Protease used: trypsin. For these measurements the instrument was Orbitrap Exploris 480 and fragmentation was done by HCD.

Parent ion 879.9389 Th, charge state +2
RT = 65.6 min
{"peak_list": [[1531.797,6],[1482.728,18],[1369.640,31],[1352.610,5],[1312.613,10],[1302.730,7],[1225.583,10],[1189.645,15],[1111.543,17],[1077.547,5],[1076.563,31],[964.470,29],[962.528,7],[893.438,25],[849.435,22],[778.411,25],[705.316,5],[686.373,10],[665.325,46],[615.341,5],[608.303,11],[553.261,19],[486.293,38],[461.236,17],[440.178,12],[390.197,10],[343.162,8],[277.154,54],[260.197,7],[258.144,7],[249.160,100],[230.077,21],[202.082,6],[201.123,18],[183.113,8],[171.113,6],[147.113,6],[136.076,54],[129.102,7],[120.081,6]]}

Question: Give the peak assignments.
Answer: {"147.11": "y1 +K", "390.20": "y3 +NE", "461.24": "y4 +A", "608.30": "y5 +F", "665.33": "y6 +G", "778.41": "y7 +I", "893.44": "y8 +D", "964.47": "y9 +A", "1111.54": "y10 +F", "1225.58": "y11 +N", "1312.61": "y12 +S", "1369.64": "y13 +G", "1482.73": "y14 +I", "277.15": "b2 +YI", "129.10": "y1-H2O", "258.14": "y2-H2O", "1352.61": "y13-NH3", "249.16": "a2", "171.11": "int. IG", "202.08": "int. SN", "120.08": "immonium F", "136.08": "immonium Y"}

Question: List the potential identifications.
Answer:
1. YIIGSNFADIGFANEK - 99%

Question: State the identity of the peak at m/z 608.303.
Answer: The peak at m/z 608.303 belongs to y5, i.e. the last 5 residues (FANEK), charge 1+.

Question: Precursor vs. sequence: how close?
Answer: Theoretical m/z 879.9385; mass error +0.5 ppm.